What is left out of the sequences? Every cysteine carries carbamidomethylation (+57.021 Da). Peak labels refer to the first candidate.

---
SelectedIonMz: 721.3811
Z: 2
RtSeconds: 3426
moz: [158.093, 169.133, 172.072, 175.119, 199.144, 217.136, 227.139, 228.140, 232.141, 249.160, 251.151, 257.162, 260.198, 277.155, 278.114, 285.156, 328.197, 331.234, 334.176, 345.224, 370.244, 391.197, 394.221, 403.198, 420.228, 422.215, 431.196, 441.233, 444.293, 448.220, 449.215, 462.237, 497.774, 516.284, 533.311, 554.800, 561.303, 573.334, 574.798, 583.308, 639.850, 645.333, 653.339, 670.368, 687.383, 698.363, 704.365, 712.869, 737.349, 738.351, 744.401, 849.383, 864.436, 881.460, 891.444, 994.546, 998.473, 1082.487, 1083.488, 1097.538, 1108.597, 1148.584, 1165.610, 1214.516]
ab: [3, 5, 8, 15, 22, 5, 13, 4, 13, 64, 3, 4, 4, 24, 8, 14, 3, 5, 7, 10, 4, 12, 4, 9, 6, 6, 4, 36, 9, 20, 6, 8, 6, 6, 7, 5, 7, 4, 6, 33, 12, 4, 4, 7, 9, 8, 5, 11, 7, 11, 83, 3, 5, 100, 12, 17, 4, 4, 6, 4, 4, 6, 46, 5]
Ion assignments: {"y1+ +R": 175.119, "y2+ +G": 232.141, "y3+ +L": 345.224, "y4+ +V": 444.293, "y5+ +E": 573.334, "y6+ +N": 687.383, "y7+ +G": 744.401, "y8+ +H": 881.460, "y8++": 441.233, "y9+ +I": 994.546, "y9++": 497.774, "y10+ +N": 1108.597, "y10++": 554.800, "y11+ +G": 1165.610, "y11++": 583.308, "y12++ +I": 639.850, "b2+ +YI": 277.155, "b3+ +G": 334.176, "b4+ +N": 448.220, "b5+ +I": 561.303, "b6+ +H": 698.363, "b9+ +GNE": 998.473, "b10+ +V": 1097.538, "y1-NH3+": 158.093, "y3-NH3+": 328.197, "y8-NH3+": 864.436, "y11-NH3+": 1148.584, "y11-NH3++": 574.798, "b4-NH3+": 431.196, "b7-NH3+": 738.351, "a2+": 249.160, "a4+": 420.228, "a5+": 533.311, "a6+": 670.368, "p-NH3++": 712.869, "internal-GN": 172.072, "internal-IH": 251.151, "internal-IGN": 285.156, "internal-GNIH": 422.215}
Plausible peptides:
- YIGNIHGNEVLGR, almost certain, 99%
Modified residues: none; Chemical formula: C63H100N20O19; Intensity explained: 79%; Cleavages seen: 12 of 12; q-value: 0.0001; Neutral mass: 1440.748 Da; Residues the ladder does not order: none

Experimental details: Sampled organism(s): Bombyx mori. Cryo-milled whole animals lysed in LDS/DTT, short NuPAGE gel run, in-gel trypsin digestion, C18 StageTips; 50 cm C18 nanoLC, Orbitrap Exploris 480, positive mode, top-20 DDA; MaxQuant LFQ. Sample conditions: material: whole animal; time: egg, freshly laid (white); stage: egg. Digestion: trypsin. Acquisition: HCD on Orbitrap Exploris 480.